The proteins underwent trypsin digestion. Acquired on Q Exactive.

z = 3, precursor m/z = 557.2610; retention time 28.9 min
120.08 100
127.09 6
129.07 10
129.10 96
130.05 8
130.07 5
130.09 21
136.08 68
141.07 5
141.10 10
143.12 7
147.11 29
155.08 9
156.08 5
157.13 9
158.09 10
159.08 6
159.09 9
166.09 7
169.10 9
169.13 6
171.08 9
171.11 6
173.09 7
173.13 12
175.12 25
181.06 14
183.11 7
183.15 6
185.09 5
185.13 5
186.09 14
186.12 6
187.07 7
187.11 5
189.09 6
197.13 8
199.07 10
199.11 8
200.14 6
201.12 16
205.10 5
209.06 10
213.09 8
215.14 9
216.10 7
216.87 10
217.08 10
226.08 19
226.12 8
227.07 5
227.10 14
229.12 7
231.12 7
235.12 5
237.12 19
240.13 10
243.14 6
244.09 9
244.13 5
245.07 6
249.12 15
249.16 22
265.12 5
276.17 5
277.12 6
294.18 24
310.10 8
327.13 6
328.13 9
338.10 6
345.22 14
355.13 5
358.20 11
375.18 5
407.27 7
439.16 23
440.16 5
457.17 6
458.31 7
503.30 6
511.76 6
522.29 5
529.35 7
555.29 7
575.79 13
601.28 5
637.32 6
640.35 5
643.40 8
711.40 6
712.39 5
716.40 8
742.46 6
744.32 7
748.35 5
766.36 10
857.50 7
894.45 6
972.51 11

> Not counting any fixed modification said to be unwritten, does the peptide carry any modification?
None to report.

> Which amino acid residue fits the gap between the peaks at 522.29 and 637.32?
Spacing 115.03 -> aspartate (D), residue mass 115.03.

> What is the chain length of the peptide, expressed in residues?
Length: 15 residues.

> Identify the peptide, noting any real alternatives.
ENEFGAGAKEDDIFK
Chance of being right: 99%

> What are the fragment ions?
mz,ion
147.11,y1
294.18,y2
407.27,y3
522.29,y4
637.32,y5
766.36,y6
894.45,y7
511.76,y9²⁺
575.79,y11²⁺
244.09,b2
129.10,y1-H2O
130.09,y1-NH3
276.17,y2-H2O
748.35,y6-H2O
226.08,b2-H2O
227.07,b2-NH3
355.13,b3-H2O
216.10,a2
186.09,int(GAG)
120.08,immonium F

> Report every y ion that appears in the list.
y1, y2, y3, y4, y5, y6, y7, y9 and y11.

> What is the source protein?
DUF1960-domain-containing protein (AA0117_g9394, A0A177D7Q7, Alternaria alternata), residues 71 to 85.

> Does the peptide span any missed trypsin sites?
1; cleavage was missed after K9.